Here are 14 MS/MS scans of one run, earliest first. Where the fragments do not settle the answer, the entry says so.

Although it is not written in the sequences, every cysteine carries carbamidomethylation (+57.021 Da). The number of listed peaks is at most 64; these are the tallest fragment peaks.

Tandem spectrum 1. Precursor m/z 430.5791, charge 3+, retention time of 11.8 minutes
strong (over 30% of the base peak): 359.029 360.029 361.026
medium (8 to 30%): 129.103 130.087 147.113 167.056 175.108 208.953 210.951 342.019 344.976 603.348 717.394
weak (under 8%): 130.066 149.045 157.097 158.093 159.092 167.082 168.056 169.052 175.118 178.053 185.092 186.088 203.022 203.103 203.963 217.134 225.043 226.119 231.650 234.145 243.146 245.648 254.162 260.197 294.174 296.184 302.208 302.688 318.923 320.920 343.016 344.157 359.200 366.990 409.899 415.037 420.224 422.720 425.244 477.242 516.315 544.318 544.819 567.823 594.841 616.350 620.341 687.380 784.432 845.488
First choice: TTNKKPSIWSK (90%)
Fragment ions: [(129.103, "y1-H2O"), (130.087, "y1-NH3"), (147.113, "y1"), (159.092, "imm W"), (175.108, "a2"), (185.092, "b2-H2O"), (203.103, "b2"), (234.145, "y2"), (359.200, "y6^2+"), (420.224, "y3"), (544.318, "y9^2+"), (544.819, "y9^2+ iso1"), (594.841, "y10^2+"), (620.341, "y5"), (717.394, "y6"), (845.488, "y7")]

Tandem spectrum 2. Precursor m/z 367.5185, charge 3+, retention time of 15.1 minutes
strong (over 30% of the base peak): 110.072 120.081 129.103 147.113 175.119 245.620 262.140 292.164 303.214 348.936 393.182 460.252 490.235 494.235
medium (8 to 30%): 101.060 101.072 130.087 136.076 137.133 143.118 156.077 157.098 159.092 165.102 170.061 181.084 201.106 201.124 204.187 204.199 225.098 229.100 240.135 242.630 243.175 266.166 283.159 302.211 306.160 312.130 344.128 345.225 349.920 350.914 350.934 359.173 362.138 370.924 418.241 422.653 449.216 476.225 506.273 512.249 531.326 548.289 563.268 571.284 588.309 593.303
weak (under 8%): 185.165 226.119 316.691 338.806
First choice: LSHSSVPMDK (99%)
Fragment ions: [(110.072, "imm H"), (129.103, "y1-H2O"), (130.087, "y1-NH3"), (147.113, "y1"), (201.124, "b2"), (245.620, "y4^2+"), (262.140, "y2"), (306.160, "b6^2+"), (312.130, "internal SHS"), (344.128, "internal PMD"), (393.182, "y3"), (490.235, "y4"), (494.235, "y9^2+"), (512.249, "b5"), (593.303, "b6-H2O")]

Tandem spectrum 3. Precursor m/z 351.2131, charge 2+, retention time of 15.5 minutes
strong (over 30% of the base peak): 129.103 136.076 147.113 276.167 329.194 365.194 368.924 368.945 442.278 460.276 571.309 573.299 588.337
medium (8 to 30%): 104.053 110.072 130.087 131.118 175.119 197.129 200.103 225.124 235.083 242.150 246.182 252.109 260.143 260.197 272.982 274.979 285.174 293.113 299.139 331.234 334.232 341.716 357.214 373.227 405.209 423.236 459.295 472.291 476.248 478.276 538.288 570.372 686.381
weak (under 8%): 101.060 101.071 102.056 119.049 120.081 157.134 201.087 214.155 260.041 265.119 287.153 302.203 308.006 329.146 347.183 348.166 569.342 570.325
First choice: EGAALLK (70%); else AEAVALK (5%)
The evidence is split between these peptides.
Fragment ions (top candidate): [(102.056, "a1"), (129.103, "y1-H2O"), (130.087, "y1-NH3"), (147.113, "y1"), (260.197, "y2"), (329.146, "b4")]

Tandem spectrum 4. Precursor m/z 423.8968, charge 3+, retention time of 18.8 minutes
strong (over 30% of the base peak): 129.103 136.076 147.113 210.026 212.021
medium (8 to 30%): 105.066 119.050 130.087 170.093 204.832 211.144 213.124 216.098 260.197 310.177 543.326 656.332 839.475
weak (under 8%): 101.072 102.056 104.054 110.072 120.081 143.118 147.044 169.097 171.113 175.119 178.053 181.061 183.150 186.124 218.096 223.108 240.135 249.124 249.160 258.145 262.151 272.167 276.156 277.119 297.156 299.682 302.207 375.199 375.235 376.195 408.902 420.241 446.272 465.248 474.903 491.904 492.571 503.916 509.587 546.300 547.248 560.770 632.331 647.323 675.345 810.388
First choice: NMGKPAQPALSR (90%)
Fragment ions: [(101.072, "imm Q"), (104.054, "imm M"), (175.119, "y1"), (218.096, "a2"), (262.151, "y2"), (272.167, "y5^2+"), (375.235, "y3"), (420.241, "y8^2+"), (446.272, "y4"), (543.326, "y5"), (839.475, "y8")]

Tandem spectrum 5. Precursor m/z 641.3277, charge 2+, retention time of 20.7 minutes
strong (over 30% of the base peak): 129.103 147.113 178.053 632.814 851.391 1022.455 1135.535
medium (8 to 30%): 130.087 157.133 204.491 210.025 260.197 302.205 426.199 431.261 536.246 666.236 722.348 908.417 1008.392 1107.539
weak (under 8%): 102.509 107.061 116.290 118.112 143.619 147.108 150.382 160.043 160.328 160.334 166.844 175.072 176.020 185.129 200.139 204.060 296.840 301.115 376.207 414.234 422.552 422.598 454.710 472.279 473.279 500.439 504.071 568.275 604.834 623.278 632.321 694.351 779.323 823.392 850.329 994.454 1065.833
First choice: RSYESVEGNIK (99%)
Fragment ions: [(129.103, "y1-H2O"), (130.087, "y1-NH3"), (147.113, "y1"), (260.197, "y2"), (301.115, "internal EGN"), (414.234, "y4-NH3"), (426.199, "b7^2+"), (431.261, "y4"), (454.710, "b8^2+"), (536.246, "b4"), (568.275, "b10^2+"), (623.278, "b5"), (632.321, "precursor-H2O^2+"), (632.814, "precursor-NH3^2+"), (694.351, "a6"), (722.348, "b6"), (823.392, "a7"), (851.391, "b7"), (908.417, "b8"), (994.454, "a9"), (1022.455, "b9"), (1107.539, "y10-H2O"), (1135.535, "b10")]

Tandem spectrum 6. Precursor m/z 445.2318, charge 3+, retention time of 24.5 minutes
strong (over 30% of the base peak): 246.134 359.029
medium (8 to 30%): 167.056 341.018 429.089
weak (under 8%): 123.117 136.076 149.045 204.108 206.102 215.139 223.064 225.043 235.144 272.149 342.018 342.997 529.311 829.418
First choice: VYELGNEPERK (60%)
Fragment ions: [(136.076, "imm Y"), (235.144, "a2"), (529.311, "y4"), (829.418, "y7")]

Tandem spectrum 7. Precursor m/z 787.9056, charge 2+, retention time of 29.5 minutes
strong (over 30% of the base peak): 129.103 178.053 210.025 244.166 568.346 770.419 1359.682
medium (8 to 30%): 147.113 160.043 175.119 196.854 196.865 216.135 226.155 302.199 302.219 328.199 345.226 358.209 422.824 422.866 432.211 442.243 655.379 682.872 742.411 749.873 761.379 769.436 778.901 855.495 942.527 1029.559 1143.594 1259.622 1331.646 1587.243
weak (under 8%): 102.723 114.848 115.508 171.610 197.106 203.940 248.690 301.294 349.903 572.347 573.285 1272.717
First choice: SKTDNSSLSSPLNPK (99%)
Fragment ions: [(129.103, "y1-H2O"), (147.113, "y1"), (216.135, "b2"), (226.155, "y2-H2O"), (244.166, "y2"), (358.209, "y3"), (432.211, "b4"), (568.346, "y5"), (655.379, "y6"), (742.411, "y7"), (778.901, "precursor-H2O^2+"), (855.495, "y8"), (942.527, "y9"), (1029.559, "y10"), (1143.594, "y11"), (1331.646, "b13"), (1359.682, "y13")]

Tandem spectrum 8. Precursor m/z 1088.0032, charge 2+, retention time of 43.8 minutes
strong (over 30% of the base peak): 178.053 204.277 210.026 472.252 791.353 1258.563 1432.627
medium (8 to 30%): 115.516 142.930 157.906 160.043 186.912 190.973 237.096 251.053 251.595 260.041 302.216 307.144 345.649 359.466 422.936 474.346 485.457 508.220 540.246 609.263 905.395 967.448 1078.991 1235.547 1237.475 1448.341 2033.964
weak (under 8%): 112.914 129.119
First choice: QLNNSSVSSPQQNPWSNCK (90%)
Fragment ions: [(307.144, "y2"), (508.220, "y4"), (540.246, "b5-NH3"), (791.353, "y6"), (905.395, "y7"), (1078.991, "precursor-H2O^2+"), (1258.563, "y10"), (1432.627, "y12")]

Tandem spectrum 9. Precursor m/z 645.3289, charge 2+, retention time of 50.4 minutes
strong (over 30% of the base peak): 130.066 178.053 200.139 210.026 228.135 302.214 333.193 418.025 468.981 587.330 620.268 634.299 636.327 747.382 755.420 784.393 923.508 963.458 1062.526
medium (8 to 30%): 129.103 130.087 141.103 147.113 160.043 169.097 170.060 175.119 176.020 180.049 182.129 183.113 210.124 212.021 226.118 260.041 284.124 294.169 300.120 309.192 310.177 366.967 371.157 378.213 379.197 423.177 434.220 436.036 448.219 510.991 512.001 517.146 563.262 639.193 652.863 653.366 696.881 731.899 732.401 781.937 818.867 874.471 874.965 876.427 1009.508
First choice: QVVSELAECVR (99%)
Fragment ions: [(175.119, "y1"), (200.139, "a2"), (210.124, "b2-H2O"), (228.135, "b2"), (309.192, "b3-H2O"), (310.177, "b3-NH3"), (434.220, "y3"), (563.262, "y4"), (634.299, "y5"), (636.327, "precursor-H2O^2+"), (747.382, "y6"), (876.427, "y7"), (963.458, "y8"), (1062.526, "y9")]
Probably co-isolated: RSPDAVASPGAPAPAPAPFR (3+, m/z 644.67): y5 587.330, y7 755.420, b8 784.393, y9 923.508, b11 1009.508

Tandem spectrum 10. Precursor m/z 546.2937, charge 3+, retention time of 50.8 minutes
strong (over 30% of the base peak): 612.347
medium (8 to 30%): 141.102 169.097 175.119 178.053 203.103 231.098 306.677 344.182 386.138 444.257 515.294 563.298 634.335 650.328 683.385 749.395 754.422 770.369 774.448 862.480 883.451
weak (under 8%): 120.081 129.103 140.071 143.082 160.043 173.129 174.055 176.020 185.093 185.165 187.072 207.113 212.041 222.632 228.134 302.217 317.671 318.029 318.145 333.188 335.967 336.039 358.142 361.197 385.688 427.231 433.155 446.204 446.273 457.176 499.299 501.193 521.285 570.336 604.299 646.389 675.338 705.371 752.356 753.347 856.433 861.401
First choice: INQEEVGLAAPAPTAR (99%)
Fragment ions: [(141.102, "internal AP-CO"), (143.082, "internal AA"), (169.097, "internal AP"), (175.119, "y1"), (222.632, "y4^2+"), (228.134, "b2"), (306.677, "y6^2+"), (333.188, "y7-H2O^2+"), (427.231, "y4-NH3"), (444.257, "y4"), (501.193, "internal NQEE"), (515.294, "y5"), (612.347, "y6"), (683.385, "y7"), (705.371, "y14^2+"), (752.356, "b7-H2O"), (753.347, "b7-NH3"), (754.422, "y8"), (770.369, "b7"), (883.451, "b8")]
Probably co-isolated: TELVEQAFR (2+, m/z 546.79): b2 231.098, b3 344.182, y4 521.285, y5 650.328, y6 749.395, y7 862.480

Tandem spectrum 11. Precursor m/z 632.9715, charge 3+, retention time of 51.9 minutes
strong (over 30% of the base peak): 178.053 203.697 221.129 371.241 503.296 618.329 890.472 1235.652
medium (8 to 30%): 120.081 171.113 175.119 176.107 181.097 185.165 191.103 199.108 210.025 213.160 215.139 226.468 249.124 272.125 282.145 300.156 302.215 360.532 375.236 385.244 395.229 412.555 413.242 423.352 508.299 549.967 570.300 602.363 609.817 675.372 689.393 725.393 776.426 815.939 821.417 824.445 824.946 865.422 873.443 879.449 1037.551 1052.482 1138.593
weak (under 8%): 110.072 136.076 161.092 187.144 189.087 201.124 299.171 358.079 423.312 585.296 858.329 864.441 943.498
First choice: TSTMQDETLNSSVQSIR (99%)
Fragment ions: [(161.092, "a2"), (175.119, "y1"), (189.087, "b2"), (272.125, "b3-H2O"), (375.236, "y3"), (503.296, "y4"), (602.363, "y5"), (689.393, "y6"), (776.426, "y7"), (873.443, "y8-NH3"), (890.472, "y8")]

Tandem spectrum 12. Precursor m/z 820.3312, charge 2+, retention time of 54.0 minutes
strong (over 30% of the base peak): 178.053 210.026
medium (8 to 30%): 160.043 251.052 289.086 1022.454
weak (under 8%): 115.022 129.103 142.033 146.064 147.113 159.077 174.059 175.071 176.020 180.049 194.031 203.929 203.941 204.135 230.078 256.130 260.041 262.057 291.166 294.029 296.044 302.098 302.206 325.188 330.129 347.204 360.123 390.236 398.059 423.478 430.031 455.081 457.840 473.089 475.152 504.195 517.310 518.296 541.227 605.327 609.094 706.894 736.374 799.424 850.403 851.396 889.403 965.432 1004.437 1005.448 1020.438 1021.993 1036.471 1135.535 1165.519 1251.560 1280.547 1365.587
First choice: (+42.01)-MDADEGQDMSQVSGK (90%)
Fragment ions: [(129.103, "y1-H2O"), (146.064, "a1"), (147.113, "y1"), (174.059, "b1"), (204.135, "y2"), (289.086, "b2"), (291.166, "y3"), (360.123, "b3"), (390.236, "y4"), (475.152, "b4"), (518.296, "y5"), (605.327, "y6"), (736.374, "y7"), (851.396, "y8"), (1036.471, "y10"), (1165.519, "y11"), (1280.547, "y12")]

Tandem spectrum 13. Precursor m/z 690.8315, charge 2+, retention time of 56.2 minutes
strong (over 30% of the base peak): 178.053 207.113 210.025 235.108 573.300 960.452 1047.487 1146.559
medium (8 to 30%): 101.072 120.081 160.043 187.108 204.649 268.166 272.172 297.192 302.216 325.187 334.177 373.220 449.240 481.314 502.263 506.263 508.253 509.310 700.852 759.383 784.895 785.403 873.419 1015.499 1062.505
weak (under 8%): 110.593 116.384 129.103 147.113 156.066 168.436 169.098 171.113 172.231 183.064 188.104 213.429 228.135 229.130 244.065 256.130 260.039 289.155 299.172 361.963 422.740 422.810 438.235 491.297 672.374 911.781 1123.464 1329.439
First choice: SFVSSNWAETPR (99%)
Fragment ions: [(120.081, "imm F"), (169.098, "internal VS-H2O"), (187.108, "internal VS"), (207.113, "a2"), (235.108, "b2"), (272.172, "y2"), (334.177, "b3"), (373.220, "y3"), (502.263, "y4"), (573.300, "y5"), (759.383, "y6"), (873.419, "y7"), (960.452, "y8"), (1047.487, "y9"), (1146.559, "y10")]

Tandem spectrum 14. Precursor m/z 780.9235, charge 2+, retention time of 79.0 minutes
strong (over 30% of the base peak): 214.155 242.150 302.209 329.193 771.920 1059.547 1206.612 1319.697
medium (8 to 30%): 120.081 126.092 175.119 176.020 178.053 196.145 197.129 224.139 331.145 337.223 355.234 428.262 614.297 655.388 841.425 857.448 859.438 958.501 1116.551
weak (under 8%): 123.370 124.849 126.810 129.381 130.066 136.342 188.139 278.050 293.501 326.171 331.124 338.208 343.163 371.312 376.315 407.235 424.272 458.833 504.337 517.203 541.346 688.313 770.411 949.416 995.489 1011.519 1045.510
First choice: QLIFTTSDNLVPGR (99%)
Fragment ions: [(120.081, "imm F"), (175.119, "y1"), (197.129, "internal VP"), (214.155, "a2"), (224.139, "b2-H2O"), (242.150, "b2"), (329.193, "y3"), (337.223, "b3-H2O"), (338.208, "b3-NH3"), (343.163, "internal DNL"), (355.234, "b3"), (428.262, "y4"), (541.346, "y5"), (655.388, "y6"), (770.411, "y7"), (771.920, "precursor-H2O^2+"), (857.448, "y8"), (958.501, "y9"), (1059.547, "y10"), (1116.551, "b10-NH3"), (1206.612, "y11"), (1319.697, "y12")]

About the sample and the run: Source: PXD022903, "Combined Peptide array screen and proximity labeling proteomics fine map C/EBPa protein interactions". organism=Homo sapiens. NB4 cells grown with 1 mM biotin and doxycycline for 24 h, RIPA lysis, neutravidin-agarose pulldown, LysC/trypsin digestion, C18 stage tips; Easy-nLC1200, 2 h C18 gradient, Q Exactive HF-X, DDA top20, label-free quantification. Sample conditions: strain: NB4; material: cells; extract: neutravidin pulldown of biotinylated proteins; method: BioID, label-free DDA, Q Exactive HF-X. The digestion used trypsin. The technique used to fragment the peptides was HCD.